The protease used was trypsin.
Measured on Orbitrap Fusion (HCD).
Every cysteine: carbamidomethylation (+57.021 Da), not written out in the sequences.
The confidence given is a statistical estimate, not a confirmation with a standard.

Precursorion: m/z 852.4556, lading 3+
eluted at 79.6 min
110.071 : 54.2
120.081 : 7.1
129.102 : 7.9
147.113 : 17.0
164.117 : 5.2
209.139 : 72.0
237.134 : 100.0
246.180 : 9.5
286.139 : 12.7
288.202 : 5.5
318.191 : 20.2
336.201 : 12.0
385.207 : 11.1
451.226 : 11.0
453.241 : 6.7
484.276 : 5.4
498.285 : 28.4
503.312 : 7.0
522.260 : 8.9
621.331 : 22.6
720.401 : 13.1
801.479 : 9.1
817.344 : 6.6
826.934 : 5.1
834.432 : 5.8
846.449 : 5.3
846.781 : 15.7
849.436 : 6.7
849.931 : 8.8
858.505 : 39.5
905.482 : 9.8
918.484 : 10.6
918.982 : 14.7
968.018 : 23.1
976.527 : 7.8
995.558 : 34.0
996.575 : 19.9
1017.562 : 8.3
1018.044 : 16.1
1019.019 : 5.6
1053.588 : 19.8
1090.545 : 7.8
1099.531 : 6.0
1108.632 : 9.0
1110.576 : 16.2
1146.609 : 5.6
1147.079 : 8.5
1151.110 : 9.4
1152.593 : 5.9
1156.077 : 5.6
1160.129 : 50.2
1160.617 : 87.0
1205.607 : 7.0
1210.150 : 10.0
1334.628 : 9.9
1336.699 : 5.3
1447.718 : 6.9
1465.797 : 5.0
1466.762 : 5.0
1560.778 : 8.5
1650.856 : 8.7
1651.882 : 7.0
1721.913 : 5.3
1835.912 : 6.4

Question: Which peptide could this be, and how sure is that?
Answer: HVVDAVVNAANEDLLHGGGLAGSLVK 0.99

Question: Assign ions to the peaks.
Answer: 237.134 [b2]; 209.139 [a2]; 110.071 [imm. H]; 1160.129 [y24^2]; 858.505 [y10]; 995.558 [y11]; 498.285 [y11^2]; 968.018 [y20^2]; 621.331 [b6]; 318.191 [b3-18]; 147.113 [y1]; 1110.576 [y23^2]; 846.781 [p-17^3]; 918.982 [y19^2 isotope]; 720.401 [b7]; 286.139 [int VDA]; 336.201 [b3]; 385.207 [int VVDA]; 451.226 [b4]; 918.484 [y19^2]; 1334.628 [b13]; 905.482 [b9]; 246.180 [y2]; 1151.110 [y24-18^2]; 801.479 [y9]; 1108.632 [y12]; 522.260 [b5]; 849.931 [b16^2 isotope]; 1650.856 [y17]; 1147.079 [b24-17^2]; 1560.778 [b15]; 1017.562 [y21^2]; 129.102 [y1-18]; 976.527 [b10]; 1090.545 [b11]; 503.312 [y5]; 1447.718 [b14]; 849.436 [b16^2]; 453.241 [b9^2]; 834.432 [b8]; 1146.609 [b24-18^2]; 846.449 [p-18^3]; 1721.913 [y18]; 1465.797 [y15]